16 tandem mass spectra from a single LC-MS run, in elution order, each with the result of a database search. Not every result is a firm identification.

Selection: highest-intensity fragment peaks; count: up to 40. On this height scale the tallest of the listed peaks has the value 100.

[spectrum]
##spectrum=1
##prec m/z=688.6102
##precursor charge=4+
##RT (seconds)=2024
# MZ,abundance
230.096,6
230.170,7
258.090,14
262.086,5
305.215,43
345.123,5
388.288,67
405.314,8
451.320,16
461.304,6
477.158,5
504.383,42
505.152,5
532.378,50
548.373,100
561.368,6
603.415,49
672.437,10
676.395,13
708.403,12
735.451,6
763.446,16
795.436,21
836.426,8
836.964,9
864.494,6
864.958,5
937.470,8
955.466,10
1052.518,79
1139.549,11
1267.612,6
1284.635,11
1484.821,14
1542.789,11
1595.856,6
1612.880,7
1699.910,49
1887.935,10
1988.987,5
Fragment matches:
451.320	y1 +K(tmtpro)
548.373	y2 +P
708.403	y3 +C(cam)
795.436	y4 +S
955.466	y5 +C(cam)
1052.518	y6 +P
1484.821	y7 +K(tmtpro)
1612.880	y8 +Q
1887.935	y10 +C(cam)D
1988.987	y11 +T
532.378	b2 +K(tmtpro)V
603.415	b3 +A
763.446	b4 +C(cam)
864.494	b5 +T
1139.549	b7 +C(cam)D
1267.612	b8 +Q
1699.910	b9 +K(tmtpro)
1595.856	y8-NH3
405.314	a1
504.383	a2
735.451	a4
230.096	internal PC(cam)-CO
258.090	internal PC(cam)
262.086	internal C(cam)T
345.123	internal PC(cam)S
505.152	internal PC(cam)SC(cam)
561.368	internal QK(tmtpro)
676.395	internal DQK(tmtpro)
836.426	internal C(cam)DQK(tmtpro)
305.215	whole tag
Leading candidate: K(tmtpro)VAC(cam)TC(cam)DQK(tmtpro)PC(cam)SC(cam)PK(tmtpro) (prob. 65%); (tmtpro)-KVAC(cam)TC(cam)DQK(tmtpro)PC(cam)SC(cam)PK(tmtpro) (prob. 35%)
Organism: Rattus norvegicus

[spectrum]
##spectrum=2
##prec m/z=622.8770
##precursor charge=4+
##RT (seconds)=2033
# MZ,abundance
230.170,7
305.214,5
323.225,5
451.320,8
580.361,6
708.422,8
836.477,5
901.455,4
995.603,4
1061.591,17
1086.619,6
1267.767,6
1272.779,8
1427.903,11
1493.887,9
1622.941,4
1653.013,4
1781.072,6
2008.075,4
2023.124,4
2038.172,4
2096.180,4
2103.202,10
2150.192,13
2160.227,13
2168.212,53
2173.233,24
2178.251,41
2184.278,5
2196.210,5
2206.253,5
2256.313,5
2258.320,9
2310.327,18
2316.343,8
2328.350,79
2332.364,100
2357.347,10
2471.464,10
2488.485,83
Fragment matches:
451.320	y1 +K(tmtpro)
580.361	y2 +E
708.422	y3 +Q
836.477	y4 +Q
1061.591	y6 +PQ
1493.887	y7 +K(tmtpro)
1622.941	y8 +E
995.603	b3 +(tmtpro)-K(tmtpro)EE
1427.903	b4 +K(tmtpro)
1653.013	b6 +PQ
1781.072	b7 +Q
2038.172	b9 +QE
2488.485	precursor
305.214	whole tag
Leading candidate: (tmtpro)-K(tmtpro)EEK(tmtpro)PQQQEK(tmtpro) (prob. 90%)
Mods: a TMTpro tag on the N-terminus, a TMTpro tag on K1, a TMTpro tag on K4 and a TMTpro tag on K10
Elemental formula: C85[13C]28H190N20[15N]8O32
Calculated monoisotopic mass: 2487.4803 Da
Mass error: -0.6 ppm
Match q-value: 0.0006
Organism: Rattus norvegicus
Peptide ends: one end was not made by the enzyme

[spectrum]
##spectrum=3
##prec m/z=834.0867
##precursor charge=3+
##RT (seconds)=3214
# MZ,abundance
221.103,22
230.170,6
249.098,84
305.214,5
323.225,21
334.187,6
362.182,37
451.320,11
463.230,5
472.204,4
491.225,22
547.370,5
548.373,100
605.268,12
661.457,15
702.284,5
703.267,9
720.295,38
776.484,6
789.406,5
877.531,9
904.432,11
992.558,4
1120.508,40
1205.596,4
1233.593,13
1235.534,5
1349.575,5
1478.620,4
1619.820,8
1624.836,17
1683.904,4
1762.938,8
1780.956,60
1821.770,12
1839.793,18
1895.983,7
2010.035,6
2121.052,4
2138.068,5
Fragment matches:
451.320	y1 +K(tmtpro)
548.373	y2 +P
661.457	y3 +I
776.484	y4 +D
877.531	y5 +T
992.558	y6 +D
1839.793	b14
1821.770	b14-H2O
305.214	whole tag
Leading candidate: (tmtpro)-QHLEN(-nh3)DPGSNEDTDIPK(tmtpro) (prob. 15%); (tmtpro)-QHLENDPGSN(-nh3)EDTDIPK(tmtpro) (prob. 15%); (tmtpro)-Q(-nh3)HLENDPGSNEDTDIPK(tmtpro) (prob. 10%); something unlisted (prob. 60%)

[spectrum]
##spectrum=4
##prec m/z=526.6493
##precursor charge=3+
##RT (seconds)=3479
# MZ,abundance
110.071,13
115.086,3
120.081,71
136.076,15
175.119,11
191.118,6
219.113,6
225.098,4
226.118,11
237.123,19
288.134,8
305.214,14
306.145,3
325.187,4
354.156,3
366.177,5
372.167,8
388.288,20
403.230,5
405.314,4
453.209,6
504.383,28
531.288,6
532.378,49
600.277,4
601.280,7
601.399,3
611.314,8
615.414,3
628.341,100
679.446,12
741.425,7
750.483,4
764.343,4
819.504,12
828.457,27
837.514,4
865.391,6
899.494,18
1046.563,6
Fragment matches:
175.119	y1 +R
403.230	y3 +VE
531.288	y4 +Q
628.341	y5 +P
741.425	y6 +L
828.457	y7 +S
899.494	y8 +A
1046.563	y9 +F
532.378	b2 +K(tmtpro)V
679.446	b3 +F
750.483	b4 +A
837.514	b5 +S
611.314	y5-NH3
819.504	b5-H2O
405.314	a1
504.383	a2
191.118	internal FA-CO
219.113	internal FA
226.118	internal PQ
288.134	internal FAS-H2O
306.145	internal FAS
325.187	internal PQV
120.081	F immonium
305.214	whole tag
Leading candidate: K(tmtpro)VFASLPQVER (prob. 98%)
Mods: a TMTpro tag on K1
Elemental formula: C66[13C]7H121N17[15N]2O19
Calculated monoisotopic mass: 1576.9262 Da
Mass error: -0.1 ppm
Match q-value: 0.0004
Organism: Rattus norvegicus

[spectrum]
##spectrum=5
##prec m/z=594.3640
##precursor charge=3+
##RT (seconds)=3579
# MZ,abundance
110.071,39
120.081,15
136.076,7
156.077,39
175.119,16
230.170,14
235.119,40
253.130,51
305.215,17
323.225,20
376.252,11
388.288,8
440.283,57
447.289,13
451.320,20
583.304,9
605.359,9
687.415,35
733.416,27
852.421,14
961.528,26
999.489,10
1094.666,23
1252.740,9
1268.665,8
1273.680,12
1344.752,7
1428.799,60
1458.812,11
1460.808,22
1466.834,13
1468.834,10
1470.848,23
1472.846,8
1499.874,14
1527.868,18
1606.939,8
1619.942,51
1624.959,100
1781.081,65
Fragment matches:
175.119	y1 +R
687.415	y6
1094.666	b4
1252.740	b6 +GT
1781.081	precursor
305.215	whole tag
Leading candidate: (tmtpro)-IK(tmtpro)EDGTLQLR (prob. 50%); something unlisted (prob. 50%)

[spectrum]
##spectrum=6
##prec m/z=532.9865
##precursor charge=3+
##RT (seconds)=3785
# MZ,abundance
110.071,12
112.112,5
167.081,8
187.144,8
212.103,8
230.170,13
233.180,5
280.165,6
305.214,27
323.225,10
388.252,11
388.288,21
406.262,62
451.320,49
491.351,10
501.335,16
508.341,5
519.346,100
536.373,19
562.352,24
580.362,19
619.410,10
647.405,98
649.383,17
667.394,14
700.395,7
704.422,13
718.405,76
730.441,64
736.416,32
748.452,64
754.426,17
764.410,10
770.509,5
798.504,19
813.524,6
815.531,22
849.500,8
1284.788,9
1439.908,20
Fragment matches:
451.320	y1 +K(tmtpro)
580.362	y2 +E
667.394	y3 +S
736.416	y4 +S(-h2o)
849.500	y5 +L
406.262	b1 +(tmtpro)-T
519.346	b2 +L
647.405	b3 +Q
748.452	b4 +T
562.352	y2-H2O
649.383	y3-H2O
718.405	y4-H2O
501.335	b2-H2O
730.441	b4-H2O
491.351	a2
619.410	a3
305.214	whole tag
Leading candidate: (tmtpro)-TLQTLS(-h2o)SEK(tmtpro) (prob. 70%); (tmtpro)-TLQTLSS(-h2o)EK(tmtpro) (prob. 15%); something unlisted (prob. 15%)

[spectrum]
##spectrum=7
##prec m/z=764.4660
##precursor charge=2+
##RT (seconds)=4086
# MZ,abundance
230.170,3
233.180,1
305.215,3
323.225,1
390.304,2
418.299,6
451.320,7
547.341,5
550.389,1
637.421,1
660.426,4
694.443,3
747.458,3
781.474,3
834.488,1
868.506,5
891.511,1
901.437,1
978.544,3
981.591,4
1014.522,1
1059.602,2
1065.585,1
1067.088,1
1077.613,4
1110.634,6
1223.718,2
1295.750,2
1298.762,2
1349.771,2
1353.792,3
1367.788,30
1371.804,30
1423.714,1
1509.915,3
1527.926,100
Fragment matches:
451.320	y1 +K(tmtpro)
550.389	y2 +V
637.421	y3 +S
694.443	y4 +G
781.474	y5 +S
868.506	y6 +S
981.591	y7 +L
1110.634	y8 +E
418.299	b1 +(tmtpro)-I
547.341	b2 +E
660.426	b3 +L
747.458	b4 +S
834.488	b5 +S
891.511	b6 +G
978.544	b7 +S
1077.613	b8 +V
1059.602	b8-H2O
390.304	a1
1527.926	precursor
305.215	whole tag
Leading candidate: (tmtpro)-IELSSGSVK(tmtpro) (prob. 99%)
Mods: a TMTpro tag on the N-terminus and a TMTpro tag on K9
Elemental formula: C55[13C]14H120N12[15N]4O21
Calculated monoisotopic mass: 1526.9165 Da
Mass error: +0.6 ppm
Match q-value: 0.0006
Organism: Rattus norvegicus
Peptide ends: one end was not made by the enzyme

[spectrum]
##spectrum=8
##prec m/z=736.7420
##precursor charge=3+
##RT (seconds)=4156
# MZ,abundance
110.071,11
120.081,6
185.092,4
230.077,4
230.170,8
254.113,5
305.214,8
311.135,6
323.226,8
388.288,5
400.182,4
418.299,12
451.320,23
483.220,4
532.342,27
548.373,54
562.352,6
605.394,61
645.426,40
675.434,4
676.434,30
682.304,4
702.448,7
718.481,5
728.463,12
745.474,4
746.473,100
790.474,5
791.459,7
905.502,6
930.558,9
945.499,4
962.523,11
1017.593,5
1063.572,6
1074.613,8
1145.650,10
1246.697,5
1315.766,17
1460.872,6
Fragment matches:
451.320	y1 +K(tmtpro)
548.373	y2 +P
605.394	y3 +G
676.434	y4 +A
791.459	y5 +N(deam)
905.502	y6 +N
962.523	y7 +G
1063.572	y8 +T
418.299	b1 +(tmtpro)-L
532.342	b2 +N
645.426	b3 +I
746.473	b4 +T
930.558	b6 +PS
1017.593	b7 +S
1074.613	b8 +G
1145.650	b9 +A
1246.697	b10 +T
945.499	y7-NH3
728.463	b4-H2O
718.481	a4
185.092	internal PS
230.077	internal NN(deam)
400.182	internal PSSGA
305.214	whole tag
Leading candidate: (tmtpro)-LNITPSSGATGNN(deam)AGPK(tmtpro) (prob. 75%); (tmtpro)-LNITPSSGATGN(deam)NAGPK(tmtpro) (prob. 25%)

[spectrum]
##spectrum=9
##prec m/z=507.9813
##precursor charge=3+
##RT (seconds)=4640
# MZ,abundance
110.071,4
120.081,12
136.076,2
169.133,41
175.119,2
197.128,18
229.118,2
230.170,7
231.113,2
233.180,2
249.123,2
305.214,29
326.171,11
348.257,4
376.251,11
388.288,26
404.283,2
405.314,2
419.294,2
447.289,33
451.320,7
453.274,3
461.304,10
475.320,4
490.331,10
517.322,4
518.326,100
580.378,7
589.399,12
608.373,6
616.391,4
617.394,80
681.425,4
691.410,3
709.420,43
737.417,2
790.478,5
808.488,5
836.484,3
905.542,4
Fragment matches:
451.320	y1 +K(tmtpro)
709.420	y3 +E(-h2o)F
808.488	y4 +V
905.542	y5 +P
453.274	y5++
376.251	b1 +(tmtpro)-A
447.289	b2 +A
518.326	b3 +A
617.394	b4 +V
580.378	y2-H2O
691.410	y3-H2O
790.478	y4-H2O
348.257	a1
419.294	a2
490.331	a3
589.399	a4
169.133	internal VP-CO
197.128	internal VP
120.081	F immonium
305.214	whole tag
Leading candidate: (tmtpro)-AAAVPVE(-h2o)FK(tmtpro) (prob. 70%); something unlisted (prob. 30%)

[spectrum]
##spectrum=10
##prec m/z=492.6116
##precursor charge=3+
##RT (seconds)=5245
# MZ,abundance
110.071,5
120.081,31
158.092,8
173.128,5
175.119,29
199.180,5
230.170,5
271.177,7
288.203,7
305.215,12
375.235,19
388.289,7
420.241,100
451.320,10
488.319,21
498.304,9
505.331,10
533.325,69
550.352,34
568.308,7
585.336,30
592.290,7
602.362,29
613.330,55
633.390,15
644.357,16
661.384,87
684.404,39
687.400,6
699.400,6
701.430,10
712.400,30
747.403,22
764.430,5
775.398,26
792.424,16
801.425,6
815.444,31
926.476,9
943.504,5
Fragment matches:
175.119	y1 +R
288.203	y2 +L
375.235	y3 +S
488.319	y4 +I
585.336	y5 +N(-nh3)
684.404	y6 +V
815.444	y7 +M
943.504	y8 +Q
420.241	b1 +(tmtpro)-D
533.325	b2 +L
661.384	b3 +Q
792.424	b4 +M
158.092	y1-NH3
271.177	y2-NH3
568.308	y5-NH3
926.476	y8-NH3
644.357	b3-NH3
775.398	b4-NH3
505.331	a2
633.390	a3
764.430	a4
305.215	whole tag
Leading candidate: (tmtpro)-DLQMVN(-nh3)ISLR (prob. 75%); something unlisted (prob. 25%)

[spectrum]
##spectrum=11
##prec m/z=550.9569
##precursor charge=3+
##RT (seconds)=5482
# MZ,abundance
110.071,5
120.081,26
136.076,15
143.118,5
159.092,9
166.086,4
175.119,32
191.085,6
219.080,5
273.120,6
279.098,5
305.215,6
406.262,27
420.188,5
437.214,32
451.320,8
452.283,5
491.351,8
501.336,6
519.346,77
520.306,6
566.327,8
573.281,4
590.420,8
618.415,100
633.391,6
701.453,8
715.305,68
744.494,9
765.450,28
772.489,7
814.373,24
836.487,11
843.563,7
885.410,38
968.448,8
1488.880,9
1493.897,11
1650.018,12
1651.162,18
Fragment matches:
175.119	y1 +R
437.214	y3 +FD
715.305	y5 +YD
814.373	y6 +V
885.410	y7 +A
406.262	b1 +(tmtpro)-T
519.346	b2 +L
618.415	b3 +V
765.450	b4 +M(ox)
836.487	b5 +A
273.120	y2-NH3
420.188	y3-NH3
968.448	y8-CH4SO
501.336	b2-H2O
701.453	b4-CH4SO
772.489	b5-CH4SO
491.351	a2
590.420	a3
191.085	internal M(ox)A-CO
219.080	internal M(ox)A
279.098	internal YD
120.081	F immonium
136.076	Y immonium
305.215	whole tag
Leading candidate: (tmtpro)-TLVM(ox)AVYDFDR as its M+1 isotope (prob. 99%)
Mods: a TMTpro tag on the N-terminus and oxidation on M4
Elemental formula: C68[13C]7H117N15[15N]2O22S
Calculated monoisotopic mass: 1648.8455 Da
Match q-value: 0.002
Organism: Rattus norvegicus

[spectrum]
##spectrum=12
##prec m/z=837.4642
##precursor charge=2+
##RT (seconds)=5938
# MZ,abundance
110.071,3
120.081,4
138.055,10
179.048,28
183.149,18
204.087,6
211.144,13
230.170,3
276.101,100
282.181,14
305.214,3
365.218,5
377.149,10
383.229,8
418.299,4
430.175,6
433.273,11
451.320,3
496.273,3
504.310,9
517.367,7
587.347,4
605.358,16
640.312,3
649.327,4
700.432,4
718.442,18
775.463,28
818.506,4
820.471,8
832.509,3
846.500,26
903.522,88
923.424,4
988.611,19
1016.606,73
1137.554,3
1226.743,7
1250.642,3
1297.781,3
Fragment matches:
179.048	y1 +C(cam)
276.101	y2 +P
377.149	y3 +T
433.273	b1 +(tmtpro)-Q
504.310	b2 +A
605.358	b3 +T
718.442	b4 +L
775.463	b5 +G
846.500	b6 +A
903.522	b7 +G
1016.606	b8 +L
1226.743	b10 +PI
1297.781	b11 +A
430.175	y4-H2O
640.312	y6-H2O
587.347	b3-H2O
700.432	b4-H2O
818.506	a6
988.611	a8
183.149	internal LP-CO
211.144	internal LP
282.181	internal PIA
383.229	internal PIAT
305.214	whole tag
Leading candidate: (tmtpro)-QATLGAGLPIATPC(cam) (prob. 99%)
Mods: a TMTpro tag on the N-terminus and carbamidomethylation on C14
Elemental formula: C67[13C]7H125N17[15N]2O22S
Calculated monoisotopic mass: 1672.9143 Da
Mass error: -0.3 ppm
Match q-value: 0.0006
Organism: Rattus norvegicus
Peptide ends: one end was not made by the enzyme

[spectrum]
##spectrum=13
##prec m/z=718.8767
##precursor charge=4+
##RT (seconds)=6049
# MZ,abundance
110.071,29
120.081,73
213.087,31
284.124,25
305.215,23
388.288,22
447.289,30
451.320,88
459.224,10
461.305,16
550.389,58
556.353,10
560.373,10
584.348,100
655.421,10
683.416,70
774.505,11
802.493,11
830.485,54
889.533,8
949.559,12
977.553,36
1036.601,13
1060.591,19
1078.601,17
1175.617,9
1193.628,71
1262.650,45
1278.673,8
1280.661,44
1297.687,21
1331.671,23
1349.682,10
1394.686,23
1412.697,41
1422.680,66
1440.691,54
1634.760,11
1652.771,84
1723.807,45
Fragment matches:
451.320	y1 +K(tmtpro)
550.389	y2 +V
889.533	y5 +N(-nh3)EL
1036.601	y6 +F
447.289	b2 +(tmtpro)-AA
584.348	b3 +H
683.416	b4 +V
830.485	b5 +F
977.553	b6 +F
1078.601	b7 +T
1193.628	b8 +D
1280.661	b9 +S
1440.691	b10 +C(cam)
1652.771	b12 +PD
1723.807	b13 +A
774.505	y4-H2O
1060.591	b7-H2O
1175.617	b8-H2O
1262.650	b9-H2O
1422.680	b10-H2O
1634.760	b12-H2O
556.353	a3
655.421	a4
802.493	a5
949.559	a6
1412.697	a10
213.087	internal PD
284.124	internal PDA
110.071	H immonium
120.081	F immonium
305.215	whole tag
Leading candidate: (tmtpro)-AAHVFFTDSC(cam)PDALFN(-nh3)ELVK(tmtpro) (prob. 70%); something unlisted (prob. 30%)

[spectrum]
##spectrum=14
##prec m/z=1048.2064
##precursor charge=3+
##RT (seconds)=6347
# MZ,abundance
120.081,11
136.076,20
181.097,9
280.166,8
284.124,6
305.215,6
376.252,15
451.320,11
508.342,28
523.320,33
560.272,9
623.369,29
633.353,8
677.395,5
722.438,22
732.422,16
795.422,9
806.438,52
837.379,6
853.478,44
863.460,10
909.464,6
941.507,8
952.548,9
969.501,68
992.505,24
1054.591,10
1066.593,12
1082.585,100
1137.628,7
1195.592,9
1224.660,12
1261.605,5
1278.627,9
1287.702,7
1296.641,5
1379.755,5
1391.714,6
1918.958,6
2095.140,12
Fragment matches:
376.252	b1 +(tmtpro)-A
633.353	b4 +AGE
732.422	b5 +V
863.460	b6 +M
992.505	b7 +E
120.081	F immonium
305.215	whole tag
Leading candidate: (tmtpro)-AAGEVMEPAN(deam)LLAEEK(tmtpro)DEDLLFE (prob. 40%); (tmtpro)-AAGEVMEPANLLAEEK(tmtpro)DEDLLFE as its M+1 isotope (prob. 5%); something unlisted (prob. 55%)

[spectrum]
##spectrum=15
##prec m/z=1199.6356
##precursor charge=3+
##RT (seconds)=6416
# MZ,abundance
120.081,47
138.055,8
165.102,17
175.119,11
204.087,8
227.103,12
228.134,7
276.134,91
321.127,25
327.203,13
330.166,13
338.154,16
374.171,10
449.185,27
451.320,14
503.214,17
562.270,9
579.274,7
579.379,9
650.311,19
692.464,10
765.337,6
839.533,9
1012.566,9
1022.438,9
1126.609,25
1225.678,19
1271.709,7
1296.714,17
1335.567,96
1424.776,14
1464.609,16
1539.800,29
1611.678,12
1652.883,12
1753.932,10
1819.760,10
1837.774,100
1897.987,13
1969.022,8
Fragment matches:
451.320	y1 +K(tmtpro)
579.379	y2 +Q
692.464	y3 +L
839.533	y4 +F
1271.709	y8
228.134	b2 +NL
327.203	b3 +V
120.081	F immonium
Leading candidate: NLVLPGIGSFTIIDGNQVSGEDVGNNFFLQK(tmtpro) (prob. 60%); something unlisted (prob. 40%)

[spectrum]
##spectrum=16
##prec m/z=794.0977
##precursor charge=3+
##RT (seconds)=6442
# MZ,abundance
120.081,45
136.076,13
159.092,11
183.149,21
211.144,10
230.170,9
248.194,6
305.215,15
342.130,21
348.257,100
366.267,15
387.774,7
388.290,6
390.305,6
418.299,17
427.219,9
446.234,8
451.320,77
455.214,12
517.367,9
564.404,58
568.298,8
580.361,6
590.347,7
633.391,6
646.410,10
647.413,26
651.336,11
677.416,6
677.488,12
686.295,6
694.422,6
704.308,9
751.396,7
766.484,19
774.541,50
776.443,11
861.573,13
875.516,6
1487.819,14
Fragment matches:
451.320	y1 +K(tmtpro)
564.404	y2 +L
677.488	y3 +I
774.541	y4 +P
387.774	y4++
861.573	y5 +S
704.308	b6
686.295	b6-H2O
183.149	internal IP-CO
211.144	internal IP
342.130	internal PED
455.214	internal IPED
568.298	internal PEDLL
120.081	F immonium
159.092	W immonium
305.215	whole tag
Leading candidate: MGESWIPEDLLTFSPILK(tmtpro) (prob. 90%)
Mods: a TMTpro tag on K18
Elemental formula: C105[13C]7H175N21[15N]2O31S
Calculated monoisotopic mass: 2379.2721 Da
Mass error: -0.3 ppm
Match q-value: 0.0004
Organism: Rattus norvegicus

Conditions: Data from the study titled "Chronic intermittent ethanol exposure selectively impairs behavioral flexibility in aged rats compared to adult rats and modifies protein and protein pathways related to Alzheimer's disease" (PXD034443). Organism: Rattus norvegicus. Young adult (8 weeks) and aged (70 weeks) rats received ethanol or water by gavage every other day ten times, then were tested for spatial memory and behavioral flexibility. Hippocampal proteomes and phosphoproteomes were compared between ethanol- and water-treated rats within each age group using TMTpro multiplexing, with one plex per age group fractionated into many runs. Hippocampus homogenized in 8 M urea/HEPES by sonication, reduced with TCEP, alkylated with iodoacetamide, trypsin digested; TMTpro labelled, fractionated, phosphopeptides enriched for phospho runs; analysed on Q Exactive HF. Conditions of this sample: material: hippocampus; time: young adult (8 weeks old at start); tmt mix: ethanol gavage and water gavage rats; fraction: 7. Digestion was done with trypsin. These spectra were measured on Q Exactive HF.